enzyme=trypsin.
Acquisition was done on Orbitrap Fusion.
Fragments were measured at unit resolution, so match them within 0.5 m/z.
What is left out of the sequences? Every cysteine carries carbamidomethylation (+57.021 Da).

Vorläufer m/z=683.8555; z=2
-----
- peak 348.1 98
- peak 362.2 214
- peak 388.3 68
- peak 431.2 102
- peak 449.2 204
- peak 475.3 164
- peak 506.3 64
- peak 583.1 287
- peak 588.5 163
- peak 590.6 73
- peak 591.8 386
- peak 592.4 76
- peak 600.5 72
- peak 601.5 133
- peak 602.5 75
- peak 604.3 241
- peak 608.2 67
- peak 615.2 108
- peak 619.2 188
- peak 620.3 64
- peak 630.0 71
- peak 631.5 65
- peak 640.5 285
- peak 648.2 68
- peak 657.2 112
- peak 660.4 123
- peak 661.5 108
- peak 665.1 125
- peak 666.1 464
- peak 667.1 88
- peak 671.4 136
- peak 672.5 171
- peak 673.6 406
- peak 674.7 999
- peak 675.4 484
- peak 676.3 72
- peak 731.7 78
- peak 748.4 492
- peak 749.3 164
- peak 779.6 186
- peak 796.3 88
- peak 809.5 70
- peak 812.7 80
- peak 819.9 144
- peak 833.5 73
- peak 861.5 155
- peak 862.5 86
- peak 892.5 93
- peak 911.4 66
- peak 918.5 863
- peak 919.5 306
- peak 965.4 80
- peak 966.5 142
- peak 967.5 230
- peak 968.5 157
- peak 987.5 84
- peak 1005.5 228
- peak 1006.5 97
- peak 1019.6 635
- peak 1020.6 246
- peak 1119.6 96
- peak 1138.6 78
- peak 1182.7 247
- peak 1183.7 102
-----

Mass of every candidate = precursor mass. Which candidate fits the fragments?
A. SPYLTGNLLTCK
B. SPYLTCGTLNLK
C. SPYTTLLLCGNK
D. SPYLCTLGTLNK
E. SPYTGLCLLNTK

E (SPYTGLCLLNTK).

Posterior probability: 0.99
Labelled peaks: 362.2 = y3; 475.3 = y4; 588.5 = y5; 748.4 = y6; 861.5 = y7; 918.5 = y8; 1019.6 = y9; 1182.7 = y10; 591.8 = y10(2+); 640.5 = y11(2+); 348.1 = b3; 449.2 = b4; 506.3 = b5; 619.2 = b6; 892.5 = b8; 1005.5 = b9; 1119.6 = b10; 631.5 = y11-H2O(2+); 431.2 = b4-H2O; 987.5 = b9-H2O; 674.7 = parent-H2O(2+); 620.3 = b6 M+1; 749.3 = y6 M+1; 862.5 = y7 M+1; 919.5 = y8 M+1; 1006.5 = b9 M+1; 1020.6 = y9 M+1; 1183.7 = y10 M+1